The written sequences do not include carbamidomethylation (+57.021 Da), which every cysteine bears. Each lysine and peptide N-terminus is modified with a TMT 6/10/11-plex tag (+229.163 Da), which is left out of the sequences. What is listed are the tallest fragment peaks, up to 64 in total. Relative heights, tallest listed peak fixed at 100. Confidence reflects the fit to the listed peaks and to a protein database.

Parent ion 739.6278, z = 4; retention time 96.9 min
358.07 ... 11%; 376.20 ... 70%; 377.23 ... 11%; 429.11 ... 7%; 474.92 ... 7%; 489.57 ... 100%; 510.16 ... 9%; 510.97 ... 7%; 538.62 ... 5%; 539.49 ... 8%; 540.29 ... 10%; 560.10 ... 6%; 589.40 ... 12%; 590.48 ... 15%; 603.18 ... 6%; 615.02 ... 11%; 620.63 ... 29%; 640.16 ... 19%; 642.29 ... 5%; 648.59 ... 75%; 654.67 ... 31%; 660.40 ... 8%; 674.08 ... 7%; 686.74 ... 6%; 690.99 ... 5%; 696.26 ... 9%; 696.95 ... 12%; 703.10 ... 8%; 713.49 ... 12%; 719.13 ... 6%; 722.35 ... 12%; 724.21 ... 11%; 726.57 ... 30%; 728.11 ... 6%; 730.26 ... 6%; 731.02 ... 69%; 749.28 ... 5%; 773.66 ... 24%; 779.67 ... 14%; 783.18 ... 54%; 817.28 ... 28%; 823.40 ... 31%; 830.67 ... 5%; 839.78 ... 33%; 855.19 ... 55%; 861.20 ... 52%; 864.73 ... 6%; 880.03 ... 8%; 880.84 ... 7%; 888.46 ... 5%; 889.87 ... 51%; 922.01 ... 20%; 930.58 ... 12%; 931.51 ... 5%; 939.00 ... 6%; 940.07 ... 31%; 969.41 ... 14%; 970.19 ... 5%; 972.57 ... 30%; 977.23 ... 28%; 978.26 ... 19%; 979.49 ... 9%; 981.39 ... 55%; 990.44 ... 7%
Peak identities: 489.57 [y(2) or y(6)^2+] | 376.20 [y(1)] | 783.18 [b(13)^2+] | 889.87 [y(13)^2+] | 839.78 [b(14)^2+] | 977.23 [y(6)] | 978.26 [y(6) isotope] | 590.48 [y(8)^2+] | 969.41 [y(15)^2+] | 724.21 [b(12)-H2O^2+] | 377.23 [y(1) isotope] | 660.40 [b(11)-H2O^2+] | 603.18 [b(3)] | 749.28 [y(4)]
Peptide: EMLAGCGAGTCQVIVTTPMEMLK
How sure: 0.99
Modified residues: only the fixed ones | Calculated monoisotopic mass: 2954.4813 Da | Explained intensity: 33% | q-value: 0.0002 | Protein's organism: Mus musculus | Order taken from the database: E1-L3, A4-A8, G9-T10, C11-V13, P18-M19, E20-L22

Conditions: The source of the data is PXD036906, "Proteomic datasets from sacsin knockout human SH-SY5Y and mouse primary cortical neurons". This one is from Mus musculus. Protease used: trypsin. How were the ions fragmented? By CID. Expect fragment mass errors of up to 0.5 m/z.